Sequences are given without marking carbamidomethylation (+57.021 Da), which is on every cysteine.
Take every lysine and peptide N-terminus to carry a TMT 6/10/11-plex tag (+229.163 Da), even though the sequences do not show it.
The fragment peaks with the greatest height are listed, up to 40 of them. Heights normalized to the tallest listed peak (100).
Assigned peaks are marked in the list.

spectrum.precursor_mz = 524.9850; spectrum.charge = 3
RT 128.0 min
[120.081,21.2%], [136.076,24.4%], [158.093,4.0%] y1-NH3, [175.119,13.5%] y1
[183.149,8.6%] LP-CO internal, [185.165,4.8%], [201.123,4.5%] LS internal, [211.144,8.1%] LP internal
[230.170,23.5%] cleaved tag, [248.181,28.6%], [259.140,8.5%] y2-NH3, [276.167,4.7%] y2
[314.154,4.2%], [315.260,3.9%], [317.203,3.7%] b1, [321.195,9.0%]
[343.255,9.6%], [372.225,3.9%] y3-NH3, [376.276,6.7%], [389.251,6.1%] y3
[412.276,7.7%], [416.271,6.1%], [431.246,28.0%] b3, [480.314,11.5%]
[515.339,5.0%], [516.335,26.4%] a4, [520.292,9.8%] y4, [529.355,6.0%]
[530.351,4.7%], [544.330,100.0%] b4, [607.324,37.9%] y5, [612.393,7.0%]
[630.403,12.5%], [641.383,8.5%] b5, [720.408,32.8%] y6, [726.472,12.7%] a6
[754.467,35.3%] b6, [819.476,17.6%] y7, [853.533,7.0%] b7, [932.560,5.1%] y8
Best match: SGGLPLVLSMLTR
Estimated probability: 99%
Mods: only the fixed ones | Chemical formula: C67[13C]4H126N17[15N]O19S | Theoretical neutral mass: 1571.9272 Da | Matched intensity: 70% | Backbone bonds with an ion: 11 of 12 | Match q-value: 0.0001 | Taxon: Mus musculus | Measured neutral mass: 1571.933 Da | Order not shown by the fragments: none

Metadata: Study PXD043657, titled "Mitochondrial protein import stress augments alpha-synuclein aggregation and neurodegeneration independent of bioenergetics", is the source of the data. Sample species: Mus musculus. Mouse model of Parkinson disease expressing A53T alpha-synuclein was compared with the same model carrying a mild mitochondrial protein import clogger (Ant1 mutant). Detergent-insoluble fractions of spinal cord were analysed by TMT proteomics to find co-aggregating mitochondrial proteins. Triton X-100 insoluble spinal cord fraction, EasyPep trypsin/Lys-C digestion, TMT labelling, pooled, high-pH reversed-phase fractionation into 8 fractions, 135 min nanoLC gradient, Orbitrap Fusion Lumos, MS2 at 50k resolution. The sample: material: spinal cord, Triton X-100 insoluble fraction; extract: 0.5% Triton X-100 insoluble fraction. For digestion, trypsin was used. Instrument = Orbitrap Fusion Lumos.